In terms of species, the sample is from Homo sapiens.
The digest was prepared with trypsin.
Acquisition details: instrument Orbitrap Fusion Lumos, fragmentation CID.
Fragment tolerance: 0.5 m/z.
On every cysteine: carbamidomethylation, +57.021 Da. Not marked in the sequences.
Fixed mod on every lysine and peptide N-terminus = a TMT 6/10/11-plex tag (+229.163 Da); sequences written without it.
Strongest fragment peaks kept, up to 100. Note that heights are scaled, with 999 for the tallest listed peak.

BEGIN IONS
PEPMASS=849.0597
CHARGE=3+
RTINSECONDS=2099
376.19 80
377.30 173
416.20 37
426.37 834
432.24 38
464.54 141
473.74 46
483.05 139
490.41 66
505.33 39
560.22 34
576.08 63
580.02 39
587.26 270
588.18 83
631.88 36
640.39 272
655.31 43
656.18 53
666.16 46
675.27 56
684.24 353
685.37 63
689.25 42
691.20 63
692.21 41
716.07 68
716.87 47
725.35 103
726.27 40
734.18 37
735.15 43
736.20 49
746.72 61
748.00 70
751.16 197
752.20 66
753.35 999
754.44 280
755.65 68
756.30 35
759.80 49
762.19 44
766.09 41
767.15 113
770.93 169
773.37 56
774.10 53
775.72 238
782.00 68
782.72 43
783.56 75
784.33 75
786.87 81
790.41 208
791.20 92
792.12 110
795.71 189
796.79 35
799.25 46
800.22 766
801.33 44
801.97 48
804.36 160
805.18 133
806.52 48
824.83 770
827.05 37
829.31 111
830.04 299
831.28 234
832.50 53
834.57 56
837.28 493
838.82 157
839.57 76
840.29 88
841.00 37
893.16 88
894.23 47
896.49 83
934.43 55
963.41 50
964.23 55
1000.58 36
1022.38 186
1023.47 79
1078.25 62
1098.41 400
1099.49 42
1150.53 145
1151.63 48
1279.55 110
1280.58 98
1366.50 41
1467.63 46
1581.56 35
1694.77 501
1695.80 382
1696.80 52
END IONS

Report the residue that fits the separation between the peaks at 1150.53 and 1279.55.
A residue mass of 129.04, that of glutamate (E), matches the observed gap of 129.02.

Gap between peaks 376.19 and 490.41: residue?
The distance between the peaks is 114.22, which fits the residue mass of asparagine (N), 114.04.

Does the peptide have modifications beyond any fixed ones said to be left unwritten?
Yes, phosphorylation on S16.

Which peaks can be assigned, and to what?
{"376.19": "y1+", "490.41": "y2+", "587.26": "y3+", "426.37": "y5++", "483.05": "y6++", "827.05": "y12++", "432.24": "b2+", "691.20": "b5+", "1022.38": "b8+", "1150.53": "b9+", "1279.55": "b10+", "640.39": "b10++", "1366.50": "b11+", "684.24": "b11++", "1467.63": "b12+", "1581.56": "b13+", "1694.77": "b14+", "896.49": "b15++", "377.30": "y5-H3PO4++", "725.35": "b12-H2O++", "838.82": "b14-H2O++", "753.35": "y5-H3PO4+ or y11-H2O++", "588.18": "y3+ isotope", "1023.47": "b8+ isotope", "1151.63": "b9+ isotope", "1280.58": "b10+ isotope", "1695.80": "b14+ isotope"}

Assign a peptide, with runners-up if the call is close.
SDGSDTTEQESTNLPS(ph)PNK (confident)

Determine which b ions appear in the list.
b2, b5, b8, b9, b10, b11, b12, b13, b14 and b15.